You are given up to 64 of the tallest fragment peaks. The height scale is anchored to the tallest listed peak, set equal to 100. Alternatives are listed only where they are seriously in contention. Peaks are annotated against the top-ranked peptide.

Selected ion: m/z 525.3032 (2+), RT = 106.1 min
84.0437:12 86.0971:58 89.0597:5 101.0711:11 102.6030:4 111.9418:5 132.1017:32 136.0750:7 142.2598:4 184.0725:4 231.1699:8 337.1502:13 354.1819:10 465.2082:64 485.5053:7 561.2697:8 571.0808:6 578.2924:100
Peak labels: y1 +L 132.10, y2 +V 231.17, b3 +[Gln->pyro-Glu]-QPQ 337.15, b4 +Q 465.21, b5 +L 578.29, b5-NH3 561.27, a1 84.04, L/I immonium 86.10, Q immonium 101.07
First choice: [Gln->pyro-Glu]-QPQQLLQVL
How sure: 0.99
Mods: cyclisation to pyroglutamate on the N-terminus | Chemical formula: C48H80N12O14 | Precursor error: +0.1 ppm | Matched intensity: 85% | Cleavages seen: 5 of 8 | Protein's organism: Homo sapiens

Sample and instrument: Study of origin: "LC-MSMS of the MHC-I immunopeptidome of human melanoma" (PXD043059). The sample comes from Homo sapiens. Digestion enzyme: none used. Instrument = orbitrap.